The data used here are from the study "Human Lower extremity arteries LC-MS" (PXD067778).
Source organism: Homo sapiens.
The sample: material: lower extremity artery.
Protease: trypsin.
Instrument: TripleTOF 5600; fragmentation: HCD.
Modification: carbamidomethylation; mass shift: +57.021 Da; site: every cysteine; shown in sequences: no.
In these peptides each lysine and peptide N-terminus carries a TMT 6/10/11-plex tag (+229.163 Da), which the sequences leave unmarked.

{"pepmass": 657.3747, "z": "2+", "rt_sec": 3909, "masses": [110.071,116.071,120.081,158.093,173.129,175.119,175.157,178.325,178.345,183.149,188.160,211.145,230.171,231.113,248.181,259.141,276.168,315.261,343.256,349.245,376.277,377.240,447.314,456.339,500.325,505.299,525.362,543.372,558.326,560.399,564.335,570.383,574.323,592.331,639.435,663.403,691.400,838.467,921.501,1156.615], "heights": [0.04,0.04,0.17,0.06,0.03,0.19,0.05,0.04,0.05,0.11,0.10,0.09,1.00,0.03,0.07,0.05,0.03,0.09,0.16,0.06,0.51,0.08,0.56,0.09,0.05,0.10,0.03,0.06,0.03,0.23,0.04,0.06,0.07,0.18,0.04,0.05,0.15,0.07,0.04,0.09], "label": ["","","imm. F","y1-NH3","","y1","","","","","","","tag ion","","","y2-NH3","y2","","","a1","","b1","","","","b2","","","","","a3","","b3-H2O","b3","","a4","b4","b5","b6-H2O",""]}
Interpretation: FQSVFTVTR
Assignment confidence: very high
Mods: only the fixed ones | Formula: C58[13C]4H97N14[15N]O16 | Monoisotopic mass: 1312.7342 Da | Matched intensity: 47% | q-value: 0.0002 | Order not fixed by the main ion series: T6-V7